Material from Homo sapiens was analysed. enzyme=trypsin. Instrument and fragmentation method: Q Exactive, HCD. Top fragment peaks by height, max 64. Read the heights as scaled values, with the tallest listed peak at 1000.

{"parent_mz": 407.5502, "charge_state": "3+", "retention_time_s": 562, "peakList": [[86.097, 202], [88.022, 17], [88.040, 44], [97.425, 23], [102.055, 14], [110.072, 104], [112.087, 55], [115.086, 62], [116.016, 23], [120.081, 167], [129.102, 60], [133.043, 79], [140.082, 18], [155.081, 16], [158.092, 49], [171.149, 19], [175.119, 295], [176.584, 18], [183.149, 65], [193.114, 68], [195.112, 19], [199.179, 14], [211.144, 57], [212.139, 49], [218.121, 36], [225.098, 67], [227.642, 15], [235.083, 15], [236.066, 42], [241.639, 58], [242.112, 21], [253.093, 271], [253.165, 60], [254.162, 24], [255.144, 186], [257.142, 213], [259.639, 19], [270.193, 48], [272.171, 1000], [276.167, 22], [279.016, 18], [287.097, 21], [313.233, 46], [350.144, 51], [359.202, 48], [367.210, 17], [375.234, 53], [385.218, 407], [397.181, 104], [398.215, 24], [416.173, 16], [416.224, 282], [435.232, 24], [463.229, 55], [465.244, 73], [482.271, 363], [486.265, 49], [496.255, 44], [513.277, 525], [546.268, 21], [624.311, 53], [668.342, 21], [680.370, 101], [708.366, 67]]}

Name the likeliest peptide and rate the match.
{"LRDPPEPGSPR": "very strong"}

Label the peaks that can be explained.
Imm-L/I = 86.097, Imm-D = 88.040, Imm-E = 102.055, Imm-R-NH3 = 112.087, internal PG = 155.081, y1-NH3 = 158.092, y1 = 175.119, b3 2+ = 193.114, internal PP = 195.112, b4 2+ = 241.639, internal PGS = 242.112, b2-NH3 = 253.165, y2-H2O = 254.162, y2-NH3 = 255.144, y5 2+ = 257.142, b2 = 270.193, y2 = 272.171, y3 = 359.202, b3-H2O = 367.210, b3 = 385.218, y4-H2O = 398.215, y4 = 416.224, b4-NH3 = 465.244, b4 = 482.271, y5-NH3 = 496.255, y5 = 513.277, y6-H2O = 624.311, a6 = 680.370, b6 = 708.366

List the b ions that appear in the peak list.
b2, b3, b4 and b6.

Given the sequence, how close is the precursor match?
Expected m/z 407.5509; deviation -1.8 ppm.